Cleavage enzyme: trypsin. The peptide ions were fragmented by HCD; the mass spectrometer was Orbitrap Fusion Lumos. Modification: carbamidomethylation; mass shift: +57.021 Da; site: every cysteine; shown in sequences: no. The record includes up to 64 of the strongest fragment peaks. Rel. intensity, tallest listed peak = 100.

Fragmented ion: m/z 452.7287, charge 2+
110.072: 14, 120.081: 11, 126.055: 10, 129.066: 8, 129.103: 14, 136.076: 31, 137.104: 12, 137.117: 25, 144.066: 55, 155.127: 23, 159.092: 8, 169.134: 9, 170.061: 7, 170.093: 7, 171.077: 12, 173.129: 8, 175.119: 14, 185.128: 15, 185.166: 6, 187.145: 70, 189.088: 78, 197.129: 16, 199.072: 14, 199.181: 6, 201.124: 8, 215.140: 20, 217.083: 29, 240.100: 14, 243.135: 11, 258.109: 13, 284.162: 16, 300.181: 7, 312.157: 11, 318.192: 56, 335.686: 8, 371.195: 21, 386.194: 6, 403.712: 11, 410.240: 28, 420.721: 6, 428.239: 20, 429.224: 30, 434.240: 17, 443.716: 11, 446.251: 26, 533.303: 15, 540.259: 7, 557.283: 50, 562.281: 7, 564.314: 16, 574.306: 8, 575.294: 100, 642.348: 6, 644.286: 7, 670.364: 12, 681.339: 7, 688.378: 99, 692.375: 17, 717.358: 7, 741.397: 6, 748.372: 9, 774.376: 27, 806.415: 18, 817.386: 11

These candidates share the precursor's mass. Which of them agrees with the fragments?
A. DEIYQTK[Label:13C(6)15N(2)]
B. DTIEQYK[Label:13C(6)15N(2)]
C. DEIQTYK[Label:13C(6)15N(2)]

B, which is DTIEQYK[Label:13C(6)15N(2)].

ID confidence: 0.99
Labelled peaks: 136.076 (imm(Y)), 137.117 (y1-H2O), 155.127 (y1), 187.145 (internal-TI-CO), 189.088 (a2), 197.129 (internal-TI-H2O), 199.072 (b2-H2O), 215.140 (internal-TI), 217.083 (b2), 240.100 (internal-EQ-H2O), 243.135 (internal-IE), 258.109 (internal-EQ), 300.181 (y2-H2O), 312.157 (b3-H2O), 318.192 (y2), 335.686 (y5-H2O^2+), 371.195 (internal-IEQ), 428.239 (y3-H2O), 429.224 (y3-NH3), 446.251 (y3), 557.283 (y4-H2O), 575.294 (y4), 670.364 (y5-H2O), 688.378 (y5)